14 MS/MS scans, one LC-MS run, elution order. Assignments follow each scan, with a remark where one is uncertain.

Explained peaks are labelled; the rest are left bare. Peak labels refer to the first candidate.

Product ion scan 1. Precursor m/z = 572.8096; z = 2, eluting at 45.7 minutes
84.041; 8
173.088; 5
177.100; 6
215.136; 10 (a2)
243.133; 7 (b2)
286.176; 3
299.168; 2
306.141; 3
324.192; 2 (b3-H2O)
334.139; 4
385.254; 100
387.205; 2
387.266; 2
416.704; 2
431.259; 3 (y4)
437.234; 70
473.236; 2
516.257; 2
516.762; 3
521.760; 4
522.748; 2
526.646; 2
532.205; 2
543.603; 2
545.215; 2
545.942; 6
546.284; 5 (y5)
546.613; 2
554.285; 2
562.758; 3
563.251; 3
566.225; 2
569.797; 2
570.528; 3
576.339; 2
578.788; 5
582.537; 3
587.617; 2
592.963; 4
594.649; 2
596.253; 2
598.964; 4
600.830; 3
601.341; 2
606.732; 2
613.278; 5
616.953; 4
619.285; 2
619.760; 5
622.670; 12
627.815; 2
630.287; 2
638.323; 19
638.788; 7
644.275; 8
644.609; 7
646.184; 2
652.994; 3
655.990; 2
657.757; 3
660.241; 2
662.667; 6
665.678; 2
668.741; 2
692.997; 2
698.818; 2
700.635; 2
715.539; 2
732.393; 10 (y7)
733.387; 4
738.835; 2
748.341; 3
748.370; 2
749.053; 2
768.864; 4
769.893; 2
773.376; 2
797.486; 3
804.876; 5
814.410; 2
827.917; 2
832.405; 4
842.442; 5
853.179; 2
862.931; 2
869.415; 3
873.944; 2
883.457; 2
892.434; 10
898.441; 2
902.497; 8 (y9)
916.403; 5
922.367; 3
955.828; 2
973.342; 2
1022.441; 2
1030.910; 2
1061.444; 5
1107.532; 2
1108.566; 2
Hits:
1. ELVASVDNGIK (prob. 90%)
Monoisotopic mass: 1143.6136 Da; Bonds covered: 4 of 10; From protein: Exosome complex component Csl4 (csl4, A0A1N5VE77); Observed mass: 1143.605 Da; Order not shown by the fragments: E1-L2, V3-A4, S5-V6, N8-K11

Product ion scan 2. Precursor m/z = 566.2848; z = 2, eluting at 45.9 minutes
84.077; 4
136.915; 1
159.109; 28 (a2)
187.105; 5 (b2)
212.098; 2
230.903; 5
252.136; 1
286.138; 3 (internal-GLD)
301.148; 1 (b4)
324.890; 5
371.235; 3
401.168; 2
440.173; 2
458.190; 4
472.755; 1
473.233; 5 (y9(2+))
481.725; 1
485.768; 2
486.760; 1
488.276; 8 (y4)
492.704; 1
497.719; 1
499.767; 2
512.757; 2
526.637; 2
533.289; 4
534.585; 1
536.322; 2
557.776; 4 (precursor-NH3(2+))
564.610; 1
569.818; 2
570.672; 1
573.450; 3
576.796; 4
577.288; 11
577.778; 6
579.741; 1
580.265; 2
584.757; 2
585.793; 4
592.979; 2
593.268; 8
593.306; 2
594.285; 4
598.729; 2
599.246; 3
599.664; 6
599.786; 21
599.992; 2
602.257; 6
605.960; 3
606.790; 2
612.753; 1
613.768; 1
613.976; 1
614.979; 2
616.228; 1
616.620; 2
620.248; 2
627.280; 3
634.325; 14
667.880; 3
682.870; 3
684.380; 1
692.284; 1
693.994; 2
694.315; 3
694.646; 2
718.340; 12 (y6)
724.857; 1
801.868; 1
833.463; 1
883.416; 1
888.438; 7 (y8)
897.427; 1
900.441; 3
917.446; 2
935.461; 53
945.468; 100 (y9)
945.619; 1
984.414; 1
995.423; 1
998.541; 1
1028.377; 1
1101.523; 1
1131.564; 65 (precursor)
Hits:
1. SVGGLDDAIER (prob. 99%)
Monoisotopic mass: 1130.5568 Da; Bonds covered: 5 of 10; Observed mass: 1130.555 Da; Order not shown by the fragments: S1-V2, A8-R11

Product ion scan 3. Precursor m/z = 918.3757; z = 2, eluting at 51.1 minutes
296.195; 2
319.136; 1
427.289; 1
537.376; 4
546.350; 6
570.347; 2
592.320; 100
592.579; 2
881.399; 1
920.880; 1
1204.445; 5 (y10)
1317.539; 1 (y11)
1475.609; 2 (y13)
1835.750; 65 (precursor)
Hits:
1. TC(cam)VSALSTYDDDMSDR (prob. 60%)
2. something unlisted (prob. 40%)
Observed mass: 1834.737 Da

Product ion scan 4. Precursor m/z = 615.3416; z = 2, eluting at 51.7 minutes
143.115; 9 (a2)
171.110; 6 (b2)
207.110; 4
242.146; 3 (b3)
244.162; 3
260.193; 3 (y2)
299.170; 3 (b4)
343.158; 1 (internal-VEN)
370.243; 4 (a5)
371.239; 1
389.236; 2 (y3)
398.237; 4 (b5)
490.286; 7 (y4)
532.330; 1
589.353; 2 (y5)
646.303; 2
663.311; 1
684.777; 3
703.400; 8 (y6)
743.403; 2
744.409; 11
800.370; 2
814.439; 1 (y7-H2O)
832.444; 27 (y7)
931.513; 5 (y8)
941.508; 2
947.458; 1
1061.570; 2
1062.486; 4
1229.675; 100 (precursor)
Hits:
1. GLAGVENVTELK (prob. 99%)
Monoisotopic mass: 1228.6663 Da; Bonds covered: 9 of 11; From protein: Glycogen phosphorylase, muscle form (PYGM, P00489); Observed mass: 1228.669 Da; Order not shown by the fragments: G1-L2, L11-K12

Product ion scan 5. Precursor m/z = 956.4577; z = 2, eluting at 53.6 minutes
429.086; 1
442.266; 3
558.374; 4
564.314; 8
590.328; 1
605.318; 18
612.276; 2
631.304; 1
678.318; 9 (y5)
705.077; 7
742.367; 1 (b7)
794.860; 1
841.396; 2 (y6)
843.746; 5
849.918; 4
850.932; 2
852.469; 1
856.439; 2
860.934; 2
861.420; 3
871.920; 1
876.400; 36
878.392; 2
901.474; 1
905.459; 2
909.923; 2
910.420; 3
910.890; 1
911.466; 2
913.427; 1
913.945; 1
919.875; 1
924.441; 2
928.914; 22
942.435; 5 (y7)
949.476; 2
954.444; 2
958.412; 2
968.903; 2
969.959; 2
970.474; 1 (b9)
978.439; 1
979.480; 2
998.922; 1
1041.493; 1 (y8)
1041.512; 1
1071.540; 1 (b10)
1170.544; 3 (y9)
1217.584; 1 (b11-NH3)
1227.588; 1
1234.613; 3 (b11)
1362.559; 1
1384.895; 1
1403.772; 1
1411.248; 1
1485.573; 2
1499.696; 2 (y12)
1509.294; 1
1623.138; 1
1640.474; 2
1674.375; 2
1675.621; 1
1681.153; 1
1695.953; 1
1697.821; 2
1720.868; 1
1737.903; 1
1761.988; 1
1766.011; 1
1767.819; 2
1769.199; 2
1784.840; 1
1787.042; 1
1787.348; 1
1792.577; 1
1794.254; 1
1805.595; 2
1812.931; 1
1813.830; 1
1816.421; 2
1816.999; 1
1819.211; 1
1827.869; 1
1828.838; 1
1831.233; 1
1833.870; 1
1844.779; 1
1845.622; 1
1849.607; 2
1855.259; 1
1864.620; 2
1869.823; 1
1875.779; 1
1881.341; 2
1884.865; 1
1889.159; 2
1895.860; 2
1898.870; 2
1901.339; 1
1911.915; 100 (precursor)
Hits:
1. INNASELEVTYPYDQR (prob. 90%)
Monoisotopic mass: 1910.9010 Da; Bonds covered: 6 of 15; From protein: Aldo/keto reductase family oxidoreductase (CPM_1665, A0A1N5W775); Observed mass: 1910.901 Da; Order not shown by the fragments: I1-A4, S5-L7, P12-R16

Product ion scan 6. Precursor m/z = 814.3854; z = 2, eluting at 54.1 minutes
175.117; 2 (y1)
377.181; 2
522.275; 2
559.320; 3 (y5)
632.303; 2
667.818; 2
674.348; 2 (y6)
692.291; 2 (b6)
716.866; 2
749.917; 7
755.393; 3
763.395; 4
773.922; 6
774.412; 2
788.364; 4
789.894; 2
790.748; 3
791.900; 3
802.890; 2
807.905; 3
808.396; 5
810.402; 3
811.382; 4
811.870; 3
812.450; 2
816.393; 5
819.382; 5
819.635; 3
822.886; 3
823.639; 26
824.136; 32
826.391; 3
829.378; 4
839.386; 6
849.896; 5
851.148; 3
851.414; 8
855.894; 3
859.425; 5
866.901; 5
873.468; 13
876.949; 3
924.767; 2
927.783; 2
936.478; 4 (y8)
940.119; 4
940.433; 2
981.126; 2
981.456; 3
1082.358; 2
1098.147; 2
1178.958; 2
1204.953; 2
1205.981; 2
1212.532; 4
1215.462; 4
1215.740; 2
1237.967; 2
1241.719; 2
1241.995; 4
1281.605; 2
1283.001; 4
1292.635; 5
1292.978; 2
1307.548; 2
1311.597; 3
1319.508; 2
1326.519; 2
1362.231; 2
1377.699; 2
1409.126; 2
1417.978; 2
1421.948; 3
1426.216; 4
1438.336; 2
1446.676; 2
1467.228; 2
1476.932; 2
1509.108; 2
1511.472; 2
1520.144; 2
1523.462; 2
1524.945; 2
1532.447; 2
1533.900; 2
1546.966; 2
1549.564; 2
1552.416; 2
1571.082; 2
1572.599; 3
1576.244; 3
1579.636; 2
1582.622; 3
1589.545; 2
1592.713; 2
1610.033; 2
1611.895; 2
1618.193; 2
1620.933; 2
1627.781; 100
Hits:
1. NGYEDIVYDPSTVR (prob. 90%)
Monoisotopic mass: 1626.7526 Da; Bonds covered: 4 of 13; From protein: Histidine--tRNA ligase (hisS, A0A1R4A5Z4); Observed mass: 1626.756 Da; Order not shown by the fragments: N1-I6, V7-Y8, P10-V13

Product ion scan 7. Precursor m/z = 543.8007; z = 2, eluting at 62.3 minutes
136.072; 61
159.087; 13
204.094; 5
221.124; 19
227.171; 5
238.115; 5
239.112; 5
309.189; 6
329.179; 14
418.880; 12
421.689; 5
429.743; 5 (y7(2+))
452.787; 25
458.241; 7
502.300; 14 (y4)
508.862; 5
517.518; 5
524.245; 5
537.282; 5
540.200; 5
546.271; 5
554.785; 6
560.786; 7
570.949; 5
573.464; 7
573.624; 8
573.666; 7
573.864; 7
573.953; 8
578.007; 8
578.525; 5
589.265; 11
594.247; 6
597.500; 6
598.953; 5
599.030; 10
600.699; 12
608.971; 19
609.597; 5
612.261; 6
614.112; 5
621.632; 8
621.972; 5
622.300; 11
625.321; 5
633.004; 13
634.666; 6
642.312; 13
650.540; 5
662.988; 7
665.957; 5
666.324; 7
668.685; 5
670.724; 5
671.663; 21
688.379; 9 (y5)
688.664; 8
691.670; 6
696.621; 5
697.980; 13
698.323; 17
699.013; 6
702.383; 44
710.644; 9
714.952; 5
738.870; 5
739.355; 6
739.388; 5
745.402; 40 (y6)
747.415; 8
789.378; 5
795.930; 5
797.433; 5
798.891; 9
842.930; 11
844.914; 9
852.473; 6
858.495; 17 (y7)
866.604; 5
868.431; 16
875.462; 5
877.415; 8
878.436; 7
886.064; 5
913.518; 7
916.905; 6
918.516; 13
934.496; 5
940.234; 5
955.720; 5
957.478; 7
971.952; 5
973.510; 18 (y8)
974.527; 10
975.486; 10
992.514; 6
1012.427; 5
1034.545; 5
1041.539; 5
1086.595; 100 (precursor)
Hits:
1. IDIGWVVER (prob. 90%)
Monoisotopic mass: 1085.5869 Da; Bonds covered: 5 of 8; From protein: DNA-directed RNA polymerase subunit Rpo1N (rpo1N, A0A1R4A8L9); Observed mass: 1085.587 Da; Order not shown by the fragments: V6-R9

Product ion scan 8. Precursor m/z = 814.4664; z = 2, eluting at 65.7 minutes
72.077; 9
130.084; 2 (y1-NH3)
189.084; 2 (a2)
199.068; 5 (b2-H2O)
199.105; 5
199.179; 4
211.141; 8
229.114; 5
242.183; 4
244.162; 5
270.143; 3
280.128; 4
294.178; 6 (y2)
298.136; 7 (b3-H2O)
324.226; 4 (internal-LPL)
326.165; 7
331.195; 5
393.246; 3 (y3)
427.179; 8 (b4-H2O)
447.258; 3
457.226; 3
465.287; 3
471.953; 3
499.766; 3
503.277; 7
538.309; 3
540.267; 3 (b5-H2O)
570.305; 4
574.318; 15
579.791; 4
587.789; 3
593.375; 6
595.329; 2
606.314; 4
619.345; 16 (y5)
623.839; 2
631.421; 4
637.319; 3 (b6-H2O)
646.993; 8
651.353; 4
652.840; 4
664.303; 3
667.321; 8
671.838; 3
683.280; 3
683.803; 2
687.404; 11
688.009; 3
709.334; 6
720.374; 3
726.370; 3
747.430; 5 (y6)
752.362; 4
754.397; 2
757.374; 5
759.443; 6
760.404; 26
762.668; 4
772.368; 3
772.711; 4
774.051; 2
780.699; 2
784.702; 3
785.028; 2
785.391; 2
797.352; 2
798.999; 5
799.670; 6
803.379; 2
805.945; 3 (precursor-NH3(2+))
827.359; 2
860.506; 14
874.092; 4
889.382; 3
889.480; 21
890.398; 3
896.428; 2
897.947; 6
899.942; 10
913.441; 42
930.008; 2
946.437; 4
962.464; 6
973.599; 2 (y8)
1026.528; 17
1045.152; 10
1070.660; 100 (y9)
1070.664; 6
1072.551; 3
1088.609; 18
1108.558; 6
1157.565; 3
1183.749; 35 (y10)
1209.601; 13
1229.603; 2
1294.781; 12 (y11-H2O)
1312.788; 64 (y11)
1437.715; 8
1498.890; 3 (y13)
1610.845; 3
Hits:
1. ESVELPLLKPEVFK (prob. 99%)
Monoisotopic mass: 1626.9233 Da; Bonds covered: 9 of 13; From protein: CDC48 family ATPase of the AAA+ class (CPM_1373, A0A1N5VHI1); Observed mass: 1626.918 Da; Order not shown by the fragments: S2-V3, P10-E11, F13-K14

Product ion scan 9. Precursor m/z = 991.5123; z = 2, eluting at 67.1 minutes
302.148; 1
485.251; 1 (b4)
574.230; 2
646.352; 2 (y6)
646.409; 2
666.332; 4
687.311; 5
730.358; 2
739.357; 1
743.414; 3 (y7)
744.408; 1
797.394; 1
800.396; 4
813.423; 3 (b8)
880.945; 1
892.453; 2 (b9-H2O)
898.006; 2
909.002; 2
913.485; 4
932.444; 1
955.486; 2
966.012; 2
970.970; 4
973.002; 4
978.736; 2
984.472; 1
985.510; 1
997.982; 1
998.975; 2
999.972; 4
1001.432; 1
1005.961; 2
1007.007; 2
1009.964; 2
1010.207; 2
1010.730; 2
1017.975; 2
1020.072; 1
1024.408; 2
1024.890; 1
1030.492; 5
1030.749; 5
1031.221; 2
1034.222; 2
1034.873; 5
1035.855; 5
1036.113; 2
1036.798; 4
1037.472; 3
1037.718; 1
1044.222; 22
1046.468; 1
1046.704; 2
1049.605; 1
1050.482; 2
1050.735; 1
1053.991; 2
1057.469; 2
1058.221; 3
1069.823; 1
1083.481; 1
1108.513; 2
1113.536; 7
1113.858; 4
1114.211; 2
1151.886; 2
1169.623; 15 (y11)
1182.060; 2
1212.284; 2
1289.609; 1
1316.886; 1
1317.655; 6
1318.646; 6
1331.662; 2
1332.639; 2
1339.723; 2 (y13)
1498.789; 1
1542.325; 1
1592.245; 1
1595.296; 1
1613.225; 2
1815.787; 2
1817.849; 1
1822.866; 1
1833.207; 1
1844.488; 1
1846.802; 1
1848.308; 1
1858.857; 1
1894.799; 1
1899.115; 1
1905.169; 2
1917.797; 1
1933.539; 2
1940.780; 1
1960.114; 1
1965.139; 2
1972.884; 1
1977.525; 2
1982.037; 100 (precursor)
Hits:
1. NAWLSAGLPETVPGVTVDR (prob. 90%)
Monoisotopic mass: 1981.0269 Da; Bonds covered: 5 of 18; From protein: Acetyl-CoA C-acetyltransferase (CPM_1816, A0A1N5WKH7); Observed mass: 1981.010 Da; Order not shown by the fragments: N1-L4, S5-A6, G7-L8, P9-V12, G14-R19

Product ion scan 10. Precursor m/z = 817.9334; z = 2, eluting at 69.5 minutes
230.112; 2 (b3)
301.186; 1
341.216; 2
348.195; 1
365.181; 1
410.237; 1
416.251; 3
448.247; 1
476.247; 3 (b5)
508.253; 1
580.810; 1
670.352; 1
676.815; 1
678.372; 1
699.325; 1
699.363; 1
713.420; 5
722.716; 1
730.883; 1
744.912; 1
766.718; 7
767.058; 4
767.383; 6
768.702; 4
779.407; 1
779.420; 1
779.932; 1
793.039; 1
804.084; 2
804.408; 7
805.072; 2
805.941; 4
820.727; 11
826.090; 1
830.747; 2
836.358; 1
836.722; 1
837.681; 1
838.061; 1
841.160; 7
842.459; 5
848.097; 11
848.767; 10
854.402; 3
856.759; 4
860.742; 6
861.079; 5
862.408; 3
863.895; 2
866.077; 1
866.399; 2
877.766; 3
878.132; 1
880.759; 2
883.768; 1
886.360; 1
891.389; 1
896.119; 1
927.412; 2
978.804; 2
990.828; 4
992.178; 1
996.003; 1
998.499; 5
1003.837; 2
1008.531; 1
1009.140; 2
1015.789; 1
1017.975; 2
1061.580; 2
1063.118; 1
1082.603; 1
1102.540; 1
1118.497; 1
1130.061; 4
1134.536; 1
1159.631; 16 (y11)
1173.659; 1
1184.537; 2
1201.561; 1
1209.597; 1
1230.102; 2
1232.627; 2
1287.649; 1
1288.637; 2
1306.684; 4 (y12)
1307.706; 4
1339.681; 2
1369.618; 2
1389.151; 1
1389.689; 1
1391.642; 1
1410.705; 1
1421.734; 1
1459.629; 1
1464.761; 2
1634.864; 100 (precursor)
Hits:
1. TGAVFPSLDIGELTSK (prob. 60%)
2. something unlisted (prob. 40%)
Observed mass: 1633.852 Da

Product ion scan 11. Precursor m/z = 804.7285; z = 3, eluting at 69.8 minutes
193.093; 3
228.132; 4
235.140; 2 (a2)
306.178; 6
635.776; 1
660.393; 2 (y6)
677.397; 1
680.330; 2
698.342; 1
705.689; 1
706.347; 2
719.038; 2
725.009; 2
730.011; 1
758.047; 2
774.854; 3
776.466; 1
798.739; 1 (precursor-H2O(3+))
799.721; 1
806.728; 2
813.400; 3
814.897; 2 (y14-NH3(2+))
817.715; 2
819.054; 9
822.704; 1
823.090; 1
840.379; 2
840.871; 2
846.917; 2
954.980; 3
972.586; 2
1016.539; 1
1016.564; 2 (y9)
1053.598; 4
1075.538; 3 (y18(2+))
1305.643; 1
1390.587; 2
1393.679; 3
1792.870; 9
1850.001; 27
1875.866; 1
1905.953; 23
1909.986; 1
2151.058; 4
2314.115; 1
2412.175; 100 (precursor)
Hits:
1. VYNQFDEHYSINELTELVAK (prob. 60%)
2. something unlisted (prob. 40%)
Observed mass: 2411.164 Da

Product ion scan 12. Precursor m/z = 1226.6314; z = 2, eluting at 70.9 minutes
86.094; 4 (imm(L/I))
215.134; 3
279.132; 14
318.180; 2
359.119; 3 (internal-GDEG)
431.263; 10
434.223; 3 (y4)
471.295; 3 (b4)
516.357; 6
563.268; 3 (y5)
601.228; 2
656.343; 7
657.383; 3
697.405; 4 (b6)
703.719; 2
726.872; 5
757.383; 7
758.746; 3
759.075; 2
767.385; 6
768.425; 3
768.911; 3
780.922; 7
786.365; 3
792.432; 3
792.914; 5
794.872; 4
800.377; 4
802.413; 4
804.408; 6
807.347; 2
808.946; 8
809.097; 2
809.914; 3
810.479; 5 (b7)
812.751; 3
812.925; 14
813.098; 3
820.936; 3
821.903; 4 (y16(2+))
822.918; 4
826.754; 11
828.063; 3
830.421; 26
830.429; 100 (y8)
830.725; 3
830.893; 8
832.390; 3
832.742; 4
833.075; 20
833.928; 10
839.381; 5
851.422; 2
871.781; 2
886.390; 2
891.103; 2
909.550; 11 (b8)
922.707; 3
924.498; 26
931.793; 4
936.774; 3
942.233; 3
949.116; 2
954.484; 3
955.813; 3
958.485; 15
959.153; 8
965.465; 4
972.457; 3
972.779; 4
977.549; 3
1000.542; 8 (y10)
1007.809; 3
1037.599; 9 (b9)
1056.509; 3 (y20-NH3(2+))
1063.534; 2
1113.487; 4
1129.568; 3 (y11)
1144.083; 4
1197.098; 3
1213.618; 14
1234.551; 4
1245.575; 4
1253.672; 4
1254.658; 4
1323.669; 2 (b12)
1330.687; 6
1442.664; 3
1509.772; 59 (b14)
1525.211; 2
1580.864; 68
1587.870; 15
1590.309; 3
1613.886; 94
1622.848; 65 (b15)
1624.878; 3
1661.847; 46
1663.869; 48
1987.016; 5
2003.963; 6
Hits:
1. IPIFPEIVQNGDEGIPAVEASEK (prob. 99%)
Monoisotopic mass: 2451.2533 Da; Bonds covered: 11 of 22; From protein: Iron-sulfur cluster carrier protein (CPM_1883, A0A1N5WQI8); Observed mass: 2451.248 Da; Order not shown by the fragments: I1-F4, P5-E6, N10-D12, P16-V18, A20-K23

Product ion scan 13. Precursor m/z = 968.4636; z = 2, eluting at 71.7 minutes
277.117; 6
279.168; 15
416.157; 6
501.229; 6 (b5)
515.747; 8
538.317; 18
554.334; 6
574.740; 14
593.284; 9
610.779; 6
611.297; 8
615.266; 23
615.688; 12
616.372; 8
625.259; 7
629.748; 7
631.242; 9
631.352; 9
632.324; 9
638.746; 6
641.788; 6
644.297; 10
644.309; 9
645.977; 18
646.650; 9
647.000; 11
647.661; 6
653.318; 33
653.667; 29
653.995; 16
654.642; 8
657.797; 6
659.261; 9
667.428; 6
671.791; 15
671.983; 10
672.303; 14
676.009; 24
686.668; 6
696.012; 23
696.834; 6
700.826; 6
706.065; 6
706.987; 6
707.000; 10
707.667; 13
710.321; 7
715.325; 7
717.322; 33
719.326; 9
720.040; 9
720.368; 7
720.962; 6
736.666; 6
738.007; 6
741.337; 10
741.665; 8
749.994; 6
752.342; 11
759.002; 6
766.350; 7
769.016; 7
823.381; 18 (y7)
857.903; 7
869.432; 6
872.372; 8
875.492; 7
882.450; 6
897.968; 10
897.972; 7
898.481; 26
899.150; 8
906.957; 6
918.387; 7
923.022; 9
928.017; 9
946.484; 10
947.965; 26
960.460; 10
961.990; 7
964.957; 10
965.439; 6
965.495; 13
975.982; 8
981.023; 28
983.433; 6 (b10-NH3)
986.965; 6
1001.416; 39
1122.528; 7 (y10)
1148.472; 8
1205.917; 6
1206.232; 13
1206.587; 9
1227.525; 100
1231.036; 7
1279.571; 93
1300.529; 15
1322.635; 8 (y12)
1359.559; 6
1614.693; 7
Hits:
1. SINDAIEAADITMDSIEK (prob. 60%)
2. something unlisted (prob. 40%)
Observed mass: 1934.913 Da

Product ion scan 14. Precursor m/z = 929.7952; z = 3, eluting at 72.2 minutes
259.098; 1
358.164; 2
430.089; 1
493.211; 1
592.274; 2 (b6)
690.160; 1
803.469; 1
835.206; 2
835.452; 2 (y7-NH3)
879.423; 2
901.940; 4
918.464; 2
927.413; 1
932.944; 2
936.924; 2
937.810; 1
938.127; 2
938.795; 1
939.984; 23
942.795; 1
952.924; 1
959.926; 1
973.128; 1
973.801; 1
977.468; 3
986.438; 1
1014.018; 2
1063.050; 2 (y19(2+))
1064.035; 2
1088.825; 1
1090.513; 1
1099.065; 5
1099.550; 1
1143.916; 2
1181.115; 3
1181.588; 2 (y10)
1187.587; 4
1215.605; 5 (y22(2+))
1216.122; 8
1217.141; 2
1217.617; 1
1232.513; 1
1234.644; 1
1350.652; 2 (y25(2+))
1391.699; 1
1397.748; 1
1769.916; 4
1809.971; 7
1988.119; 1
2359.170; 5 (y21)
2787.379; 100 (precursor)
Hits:
1. SGNVAYAVDFPVSEGIEEAYISVDKK (prob. 60%)
2. something unlisted (prob. 40%)
Observed mass: 2786.364 Da

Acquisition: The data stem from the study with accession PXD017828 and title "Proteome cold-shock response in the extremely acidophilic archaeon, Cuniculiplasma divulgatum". Taxonomy: Cuniculiplasma divulgatum. Sample conditions: strain: S5 (JCM 30642T); material: cells; medium: modified DSMZ medium 88. Protease used: trypsin.